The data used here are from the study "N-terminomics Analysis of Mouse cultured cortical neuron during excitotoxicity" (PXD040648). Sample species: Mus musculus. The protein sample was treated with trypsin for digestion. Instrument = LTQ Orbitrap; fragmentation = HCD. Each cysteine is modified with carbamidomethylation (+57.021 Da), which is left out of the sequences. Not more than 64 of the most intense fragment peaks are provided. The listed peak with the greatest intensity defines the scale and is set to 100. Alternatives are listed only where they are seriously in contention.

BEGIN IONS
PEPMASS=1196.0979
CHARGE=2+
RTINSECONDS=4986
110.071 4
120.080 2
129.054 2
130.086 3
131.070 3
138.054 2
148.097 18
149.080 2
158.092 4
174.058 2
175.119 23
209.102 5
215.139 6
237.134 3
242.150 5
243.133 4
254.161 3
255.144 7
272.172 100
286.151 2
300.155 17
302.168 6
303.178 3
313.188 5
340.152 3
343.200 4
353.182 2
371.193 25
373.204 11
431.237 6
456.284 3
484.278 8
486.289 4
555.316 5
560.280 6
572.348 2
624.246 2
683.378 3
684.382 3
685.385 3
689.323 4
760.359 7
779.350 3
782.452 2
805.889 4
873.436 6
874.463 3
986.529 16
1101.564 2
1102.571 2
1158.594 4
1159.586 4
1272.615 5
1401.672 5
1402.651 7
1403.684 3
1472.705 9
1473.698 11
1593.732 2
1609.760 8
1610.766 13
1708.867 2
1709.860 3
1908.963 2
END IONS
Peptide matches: not identified
Neutral mass: 2390.181 Da